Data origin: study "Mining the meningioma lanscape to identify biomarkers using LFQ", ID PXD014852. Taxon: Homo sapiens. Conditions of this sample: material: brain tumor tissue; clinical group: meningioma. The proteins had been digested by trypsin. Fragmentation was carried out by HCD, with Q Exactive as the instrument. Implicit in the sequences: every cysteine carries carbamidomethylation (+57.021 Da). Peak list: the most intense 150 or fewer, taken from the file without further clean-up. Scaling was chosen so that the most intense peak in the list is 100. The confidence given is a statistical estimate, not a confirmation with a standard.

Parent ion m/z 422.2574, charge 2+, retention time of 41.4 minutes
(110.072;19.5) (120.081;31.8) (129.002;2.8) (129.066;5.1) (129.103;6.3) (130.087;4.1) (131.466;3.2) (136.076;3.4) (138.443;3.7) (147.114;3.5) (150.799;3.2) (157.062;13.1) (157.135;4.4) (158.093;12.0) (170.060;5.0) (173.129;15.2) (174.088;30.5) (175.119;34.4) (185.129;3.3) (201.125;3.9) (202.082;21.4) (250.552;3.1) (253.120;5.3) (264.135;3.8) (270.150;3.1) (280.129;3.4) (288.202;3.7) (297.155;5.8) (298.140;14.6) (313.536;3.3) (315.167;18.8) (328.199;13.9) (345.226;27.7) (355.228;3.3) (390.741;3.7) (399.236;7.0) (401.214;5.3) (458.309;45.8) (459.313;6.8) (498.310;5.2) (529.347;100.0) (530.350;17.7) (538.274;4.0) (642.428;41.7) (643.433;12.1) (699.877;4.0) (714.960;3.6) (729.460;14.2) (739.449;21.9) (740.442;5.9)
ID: NSLAIGLR
Conf.: very strong
Modifications: none
Matched intensity: 70%
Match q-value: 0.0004
From protein: Delta-1-pyrroline-5-carboxylate synthase (ALDH18A1, P54886)
Position in protein: 434-441
Precursor neutral mass: 842.500 Da
Peptide ends: one end was not made by the enzyme
Residues the ladder does not order: none
Assignments: 175.119 (y1), 288.202 (y2), 345.226 (y3), 458.309 (y4), 529.347 (y5), 642.428 (y6), 729.460 (y7), 202.082 (b2), 315.167 (b3), 158.093 (y1-17), 328.199 (y3-17), 297.155 (b3-18), 298.140 (b3-17), 174.088 (a2), 157.135 (int(LA-28)), 173.129 (int(SL-28)), 185.129 (int(LA)), 201.125 (int(SL)), 459.313 (y4 iso1), 530.350 (y5 iso1), 643.433 (y6 iso1)